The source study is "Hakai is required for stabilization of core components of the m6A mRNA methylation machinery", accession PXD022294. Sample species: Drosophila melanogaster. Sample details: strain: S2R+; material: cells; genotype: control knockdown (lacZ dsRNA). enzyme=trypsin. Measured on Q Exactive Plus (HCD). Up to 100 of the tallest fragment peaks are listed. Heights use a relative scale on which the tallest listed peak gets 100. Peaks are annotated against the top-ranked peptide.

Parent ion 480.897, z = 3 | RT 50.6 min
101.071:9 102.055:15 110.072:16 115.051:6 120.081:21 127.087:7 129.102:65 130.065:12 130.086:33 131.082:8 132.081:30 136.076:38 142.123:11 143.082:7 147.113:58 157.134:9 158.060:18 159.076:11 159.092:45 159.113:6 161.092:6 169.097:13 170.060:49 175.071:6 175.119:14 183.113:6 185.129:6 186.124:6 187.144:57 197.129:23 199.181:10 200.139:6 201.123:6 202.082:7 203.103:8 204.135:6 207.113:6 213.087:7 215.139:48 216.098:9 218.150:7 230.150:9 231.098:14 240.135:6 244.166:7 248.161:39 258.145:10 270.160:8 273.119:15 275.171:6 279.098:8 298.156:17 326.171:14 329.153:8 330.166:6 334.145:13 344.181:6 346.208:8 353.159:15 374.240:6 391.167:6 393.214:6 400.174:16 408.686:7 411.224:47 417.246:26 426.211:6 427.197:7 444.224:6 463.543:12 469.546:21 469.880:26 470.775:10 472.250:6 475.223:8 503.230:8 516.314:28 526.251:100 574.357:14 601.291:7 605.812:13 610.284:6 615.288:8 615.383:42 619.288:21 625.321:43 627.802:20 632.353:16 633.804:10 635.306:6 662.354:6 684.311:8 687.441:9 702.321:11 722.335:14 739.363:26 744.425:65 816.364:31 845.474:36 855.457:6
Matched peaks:
* 102.055 = imm(E)
* 129.102 = y1-H2O
* 130.086 = y1-NH3
* 136.076 = imm(Y)
* 147.113 = y1
* 159.092 = imm(W)
* 202.082 = internal GGS
* 230.150 = y2-H2O
* 248.161 = y2
* 298.156 = b2-NH3
* 393.214 = y3-H2O
* 400.174 = b8-NH3^2
* 408.686 = b8^2
* 411.224 = y3
* 426.211 = b3-H2O
* 427.197 = b3-NH3
* 444.224 = b3
* 475.223 = prec-NH3^3
* 526.251 = y4
* 615.288 = b6
* 619.288 = y12-NH3^2
* 625.321 = y5
* 627.802 = y12^2
* 684.311 = b7-H2O
* 702.321 = b7
* 722.335 = y6-NH3
* 739.363 = y6
* 816.364 = b8
First choice: WKEGGGSNVDYTK (0.99)
PTMs: none
Formula: C63H93N17O22
Monoisotopic mass: 1439.6681 Da
Matched intensity: 42%
Bond coverage: 9 of 12
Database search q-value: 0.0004
Measured neutral mass: 1439.669 Da